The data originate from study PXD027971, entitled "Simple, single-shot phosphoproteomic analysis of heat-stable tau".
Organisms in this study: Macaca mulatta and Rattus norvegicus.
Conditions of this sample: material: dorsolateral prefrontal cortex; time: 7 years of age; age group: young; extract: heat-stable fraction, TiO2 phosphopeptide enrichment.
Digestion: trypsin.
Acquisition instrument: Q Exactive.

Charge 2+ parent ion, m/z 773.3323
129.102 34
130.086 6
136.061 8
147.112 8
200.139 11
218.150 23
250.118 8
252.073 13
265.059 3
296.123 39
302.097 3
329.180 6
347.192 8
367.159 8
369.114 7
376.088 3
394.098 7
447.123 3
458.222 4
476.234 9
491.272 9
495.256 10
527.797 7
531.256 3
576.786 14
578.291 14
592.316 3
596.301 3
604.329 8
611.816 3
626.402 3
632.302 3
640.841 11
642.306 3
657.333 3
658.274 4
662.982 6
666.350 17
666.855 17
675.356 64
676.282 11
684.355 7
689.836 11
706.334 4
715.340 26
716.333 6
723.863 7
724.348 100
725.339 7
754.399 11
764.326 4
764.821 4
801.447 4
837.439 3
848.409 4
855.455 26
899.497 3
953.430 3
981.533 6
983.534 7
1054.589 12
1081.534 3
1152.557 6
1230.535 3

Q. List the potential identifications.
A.
- S[Phospho]PEAKT[Phospho]PAKEEAK (0.99)

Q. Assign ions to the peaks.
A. y1 147.112, y2 218.150, y3 347.192, y4 476.234, y5 604.329, y6 675.356, y8 953.430, y9 1081.534, y10 1152.557, y10 2+ 576.786, y12 2+ 689.836, b2 265.059, b3 394.098, y1-H2O 129.102, y1-NH3 130.086, y2-H2O 200.139, y3-H2O 329.180, y4-H2O 458.222, y7-H2O 754.399, y8-H3PO4 855.455, y10-H3PO4 1054.589, y10-H3PO4 2+ 527.797, y11-H3PO4 2+ 592.316, y11-H2O 2+ 632.302, y12-H3PO4 2+ 640.841, b3-H3PO4 296.123, b3-H2O 376.088, b4-H3PO4 367.159, b4-H2O 447.123, b5-H3PO4 495.256, b11-H3PO4 1230.535, precursor-H3PO4 2+ 724.348, precursor-H2O 2+ 764.326, precursor-NH3 2+ 764.821

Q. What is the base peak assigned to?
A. The peak at m/z 724.348 comes from precursor-H3PO4 2+, that is, the whole peptide after loss of phosphoric acid.

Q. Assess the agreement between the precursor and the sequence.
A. Using the theoretical m/z of 773.3335, one obtains an error of -1.6 ppm.

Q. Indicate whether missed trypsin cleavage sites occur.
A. 2 (after K5 and K9).

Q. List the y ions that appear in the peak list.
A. y1, y2, y3, y4, y5, y6, y8, y9, y10 and y12.